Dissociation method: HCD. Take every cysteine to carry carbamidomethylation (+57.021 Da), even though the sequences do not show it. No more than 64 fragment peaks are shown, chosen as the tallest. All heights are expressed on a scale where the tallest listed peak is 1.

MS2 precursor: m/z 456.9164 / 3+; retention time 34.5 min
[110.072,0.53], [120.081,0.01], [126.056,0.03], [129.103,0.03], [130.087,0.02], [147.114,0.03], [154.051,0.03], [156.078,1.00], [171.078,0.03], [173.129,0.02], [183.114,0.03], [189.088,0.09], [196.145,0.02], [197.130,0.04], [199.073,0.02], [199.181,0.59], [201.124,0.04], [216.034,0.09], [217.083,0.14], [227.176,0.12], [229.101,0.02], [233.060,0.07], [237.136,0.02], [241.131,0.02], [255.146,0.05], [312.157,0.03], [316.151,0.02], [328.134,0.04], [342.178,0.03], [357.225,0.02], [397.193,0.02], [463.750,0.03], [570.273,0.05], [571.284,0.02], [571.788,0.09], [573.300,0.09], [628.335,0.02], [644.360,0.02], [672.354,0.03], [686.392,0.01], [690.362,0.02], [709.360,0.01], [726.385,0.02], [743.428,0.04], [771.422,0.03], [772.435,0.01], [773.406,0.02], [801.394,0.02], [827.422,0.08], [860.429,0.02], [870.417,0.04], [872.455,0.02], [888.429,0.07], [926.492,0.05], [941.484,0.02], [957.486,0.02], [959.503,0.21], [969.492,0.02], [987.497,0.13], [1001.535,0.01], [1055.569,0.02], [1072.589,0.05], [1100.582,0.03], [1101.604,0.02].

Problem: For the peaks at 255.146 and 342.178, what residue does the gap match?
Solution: Delta = 87.032; match: serine (S) (residue mass 87.032).

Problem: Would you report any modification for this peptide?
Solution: The answer is no.

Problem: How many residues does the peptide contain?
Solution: 12 residues.

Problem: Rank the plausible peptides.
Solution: ILSEVTRPMSVH, probability 99%

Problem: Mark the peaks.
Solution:
156.078,y1
255.146,y2
342.178,y3
570.273,y5
827.422,y7
926.492,y8
463.750,y8 2+
571.788,y10 2+
628.335,y11 2+
227.176,b2
237.136,y2-H2O
199.181,a2
173.129,int(LS-CO)
183.114,int(LS-H2O)
189.088,int(SE-CO)
199.073,int(SE-H2O)
201.124,int(LS)
217.083,int(SE)
229.101,int(PM)
316.151,int(SEV)
357.225,int(VTR)
110.072,immonium H